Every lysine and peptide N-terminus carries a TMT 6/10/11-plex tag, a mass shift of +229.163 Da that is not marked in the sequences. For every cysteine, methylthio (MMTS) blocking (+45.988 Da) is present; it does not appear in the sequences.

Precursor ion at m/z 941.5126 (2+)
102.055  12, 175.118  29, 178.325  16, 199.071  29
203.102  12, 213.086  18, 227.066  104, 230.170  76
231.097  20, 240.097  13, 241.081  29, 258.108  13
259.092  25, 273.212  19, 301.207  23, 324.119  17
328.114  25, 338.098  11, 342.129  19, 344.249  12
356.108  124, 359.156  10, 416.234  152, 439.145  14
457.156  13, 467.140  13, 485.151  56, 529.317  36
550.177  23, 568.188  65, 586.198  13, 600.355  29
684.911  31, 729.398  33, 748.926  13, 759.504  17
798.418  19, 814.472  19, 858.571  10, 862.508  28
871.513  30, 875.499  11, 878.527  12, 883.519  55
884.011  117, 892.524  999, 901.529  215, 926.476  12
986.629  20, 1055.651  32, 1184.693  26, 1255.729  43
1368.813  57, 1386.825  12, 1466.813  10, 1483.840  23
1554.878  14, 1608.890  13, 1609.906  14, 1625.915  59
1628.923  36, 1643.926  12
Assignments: 175.118 (y1 +R), 759.504 (y4 +NKL), 858.571 (y5 +V), 986.629 (y6 +Q), 301.207 (b1 +A), 416.234 (b2 +D), 529.317 (b3 +I), 600.355 (b4 +A), 729.398 (b5 +E), 1055.651 (y7-H3PO4), 1184.693 (y8-H3PO4), 1255.729 (y9-H3PO4), 1368.813 (y10-H3PO4), 684.911 (y10-H3PO4 2+), 1483.840 (y11-H3PO4), 798.418 (b6-H3PO4), 926.476 (b7-H3PO4), 748.926 (b10-H3PO4 2+), 273.212 (a1), 892.524 (precursor-H3PO4 2+), 102.055 (immonium E), 230.170 (whole tag)
Peptide candidates: {"ADIAES[+79.9663]QVNKLR": "99%"}
Calculated mass: 1881.0127 Da
Precursor mass error: -1.1 ppm
Explained intensity: 56%
Bonds covered: 9 of 11
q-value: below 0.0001

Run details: The specimen is from Mus musculus. Recorded for this sample: strain: C57BL/6J; material: quadriceps muscle; extract: TiO2 phosphopeptide enrichment (acetyl-lysine flow-through); sex: female; mixed groups: young, aged, aged + Corylin, pooled reference. Proteins were digested with trypsin. Measurements were performed with Orbitrap Fusion Lumos as the instrument.